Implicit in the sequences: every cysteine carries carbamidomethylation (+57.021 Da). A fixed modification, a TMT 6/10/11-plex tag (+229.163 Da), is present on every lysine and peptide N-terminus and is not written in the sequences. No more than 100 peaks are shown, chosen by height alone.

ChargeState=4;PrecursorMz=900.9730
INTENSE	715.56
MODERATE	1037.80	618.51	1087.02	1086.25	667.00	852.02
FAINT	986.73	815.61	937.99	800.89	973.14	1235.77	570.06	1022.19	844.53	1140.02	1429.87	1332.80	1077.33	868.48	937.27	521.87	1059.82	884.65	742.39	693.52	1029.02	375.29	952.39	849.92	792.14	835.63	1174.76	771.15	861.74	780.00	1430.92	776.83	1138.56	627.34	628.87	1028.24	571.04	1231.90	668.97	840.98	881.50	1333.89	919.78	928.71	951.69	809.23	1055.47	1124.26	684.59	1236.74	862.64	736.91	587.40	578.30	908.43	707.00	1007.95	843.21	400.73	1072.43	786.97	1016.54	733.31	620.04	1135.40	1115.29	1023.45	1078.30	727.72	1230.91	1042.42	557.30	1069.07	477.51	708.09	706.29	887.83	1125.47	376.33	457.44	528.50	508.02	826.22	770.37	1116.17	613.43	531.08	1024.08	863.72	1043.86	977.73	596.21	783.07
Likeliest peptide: SKGS[+79.9663]LEITESQSADAEPPPPPKPDLSR (prob. 60%) or S[+79.9663]KGSLEITESQSADAEPPPPPKPDLSR (prob. 40%)
Peak annotations for the leading candidate: [(375.29, "y3"), (376.33, "y3 13C"), (578.30, "b7-H3PO4++"), (587.40, "y5"), (618.51, "y9++"), (628.87, "b8-H3PO4++"), (667.00, "y10++"), (693.52, "b9-H3PO4++"), (715.56, "y11++"), (736.91, "b10-H3PO4++"), (800.89, "b11-H3PO4++"), (815.61, "y13++"), (844.53, "b12-H3PO4++"), (881.50, "b4-NH3"), (986.73, "b14++"), (1022.19, "b15++"), (1037.80, "b16-H3PO4++"), (1059.82, "y18++"), (1086.25, "b17-H3PO4++"), (1087.02, "b16++"), (1124.26, "y19++"), (1138.56, "y8"), (1332.80, "y10"), (1333.89, "y10 13C"), (1429.87, "y11"), (1430.92, "y11 13C")]

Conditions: Sample from Homo sapiens. Sample details: strain: HEK293T; material: cells; extract: phosphopeptide enrichment (Fe-NTA); fraction: 6. Proteolysis was carried out with trypsin. Fragmentation by CID; spectra measured on Orbitrap Fusion Lumos. Expect fragment mass errors of up to 0.5 m/z.